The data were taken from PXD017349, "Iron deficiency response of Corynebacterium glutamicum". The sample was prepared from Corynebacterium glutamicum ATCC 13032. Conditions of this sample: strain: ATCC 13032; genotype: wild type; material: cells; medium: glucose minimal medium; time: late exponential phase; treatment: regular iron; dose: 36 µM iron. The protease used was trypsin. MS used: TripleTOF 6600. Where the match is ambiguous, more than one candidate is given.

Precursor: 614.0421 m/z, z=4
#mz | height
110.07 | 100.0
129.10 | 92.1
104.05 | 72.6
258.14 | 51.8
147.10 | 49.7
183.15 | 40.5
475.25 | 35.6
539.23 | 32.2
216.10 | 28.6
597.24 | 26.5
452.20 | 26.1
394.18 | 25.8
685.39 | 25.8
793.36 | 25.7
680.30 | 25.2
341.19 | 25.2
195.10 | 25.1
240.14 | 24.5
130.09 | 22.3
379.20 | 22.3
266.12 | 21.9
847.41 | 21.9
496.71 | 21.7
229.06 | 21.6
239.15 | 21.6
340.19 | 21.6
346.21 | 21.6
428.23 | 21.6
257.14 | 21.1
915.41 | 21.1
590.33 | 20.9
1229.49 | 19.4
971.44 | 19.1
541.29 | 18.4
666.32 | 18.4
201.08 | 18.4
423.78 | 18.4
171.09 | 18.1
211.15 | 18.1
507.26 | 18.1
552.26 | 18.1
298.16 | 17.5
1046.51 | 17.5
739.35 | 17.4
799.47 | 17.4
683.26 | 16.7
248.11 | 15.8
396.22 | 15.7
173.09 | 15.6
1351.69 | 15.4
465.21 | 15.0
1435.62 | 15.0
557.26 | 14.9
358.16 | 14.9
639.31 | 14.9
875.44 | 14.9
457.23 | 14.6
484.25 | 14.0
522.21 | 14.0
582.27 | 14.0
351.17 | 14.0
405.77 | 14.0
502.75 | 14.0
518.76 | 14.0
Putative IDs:
1. MNSSHGTSSSGASAGAHGALPLEAQK (toss-up)
Precursor neutral mass: 2452.139 Da
Peak labels: 104.05 is M immonium, 110.07 is H immonium, 129.10 is y1-H2O, 130.09 is y1-NH3, 216.10 is int SGA, 229.06 is b2-NH3, 258.14 is y2-NH3, 346.21 is y3, 475.25 is y4, 685.39 is y6